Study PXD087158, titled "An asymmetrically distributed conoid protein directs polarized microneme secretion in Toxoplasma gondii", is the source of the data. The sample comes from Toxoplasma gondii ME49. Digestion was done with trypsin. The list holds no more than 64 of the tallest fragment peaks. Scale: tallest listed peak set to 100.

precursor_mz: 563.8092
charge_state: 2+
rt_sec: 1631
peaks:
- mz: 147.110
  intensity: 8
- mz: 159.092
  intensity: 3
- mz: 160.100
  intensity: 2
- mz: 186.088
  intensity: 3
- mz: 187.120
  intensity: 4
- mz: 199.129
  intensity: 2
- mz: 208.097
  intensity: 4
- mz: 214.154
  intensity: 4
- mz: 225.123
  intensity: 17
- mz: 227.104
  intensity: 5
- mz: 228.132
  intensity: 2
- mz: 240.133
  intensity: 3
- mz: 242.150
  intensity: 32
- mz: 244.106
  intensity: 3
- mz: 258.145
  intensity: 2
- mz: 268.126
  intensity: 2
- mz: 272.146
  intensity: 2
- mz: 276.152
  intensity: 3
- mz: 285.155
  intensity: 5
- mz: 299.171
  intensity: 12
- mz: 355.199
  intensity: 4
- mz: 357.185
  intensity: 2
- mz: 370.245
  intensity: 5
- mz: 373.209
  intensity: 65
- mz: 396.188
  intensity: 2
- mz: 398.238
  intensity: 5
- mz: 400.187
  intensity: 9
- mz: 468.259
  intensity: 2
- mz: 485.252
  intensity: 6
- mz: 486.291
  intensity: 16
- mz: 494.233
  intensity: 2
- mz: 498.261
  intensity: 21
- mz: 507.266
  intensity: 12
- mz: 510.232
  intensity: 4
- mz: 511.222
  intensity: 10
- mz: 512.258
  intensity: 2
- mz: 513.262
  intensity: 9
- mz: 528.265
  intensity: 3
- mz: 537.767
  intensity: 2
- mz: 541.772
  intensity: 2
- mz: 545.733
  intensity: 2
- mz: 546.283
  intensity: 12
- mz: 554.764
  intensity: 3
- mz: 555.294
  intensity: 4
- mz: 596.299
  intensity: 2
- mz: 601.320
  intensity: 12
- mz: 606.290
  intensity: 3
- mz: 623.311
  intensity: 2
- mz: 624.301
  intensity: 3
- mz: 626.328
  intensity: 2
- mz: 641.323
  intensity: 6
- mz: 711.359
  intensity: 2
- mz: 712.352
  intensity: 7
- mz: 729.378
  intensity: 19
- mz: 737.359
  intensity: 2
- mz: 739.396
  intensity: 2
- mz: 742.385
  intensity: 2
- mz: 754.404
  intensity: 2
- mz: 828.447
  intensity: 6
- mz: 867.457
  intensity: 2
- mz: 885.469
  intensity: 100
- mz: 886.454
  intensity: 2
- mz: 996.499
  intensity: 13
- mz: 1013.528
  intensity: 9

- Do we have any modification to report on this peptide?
  Negative.

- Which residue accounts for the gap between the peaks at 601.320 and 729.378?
  Difference 128.058, in line with glutamine (Q) (residue mass 128.059).

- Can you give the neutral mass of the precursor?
  Using (m/z − 1.00728) × 2, the mass is 1125.604 Da.

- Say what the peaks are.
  [(147.110, "y1"), (276.152, "y2"), (373.209, "y3"), (486.291, "y4"), (601.320, "y5"), (729.378, "y6"), (828.447, "y7"), (885.469, "y8"), (1013.528, "y9"), (507.266, "y9 2+"), (242.150, "b2"), (299.171, "b3"), (398.238, "b4"), (641.323, "b6"), (754.404, "b7"), (258.145, "y2-H2O"), (355.199, "y3-H2O"), (711.359, "y6-H2O"), (712.352, "y6-NH3"), (867.457, "y8-H2O"), (996.499, "y9-NH3"), (498.261, "y9-H2O 2+"), (225.123, "b2-NH3"), (623.311, "b6-H2O"), (624.301, "b6-NH3"), (214.154, "a2"), (370.245, "a4"), (555.294, "precursor-NH3 2+"), (186.088, "internal QG"), (227.104, "internal PE"), (228.132, "internal VQ"), (285.155, "internal QGV")]

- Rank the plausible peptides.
    IQGVQDIPEK	secure, 99%

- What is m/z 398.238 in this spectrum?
  m/z 398.238 is assigned as b4, that is, the first 4 residues (IQGV), charge 1+.

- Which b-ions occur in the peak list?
  b2, b3, b4, b6 and b7.

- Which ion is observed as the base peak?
  The signal at m/z 885.469 corresponds to y8, namely the last 8 residues (GVQDIPEK), charge 1+.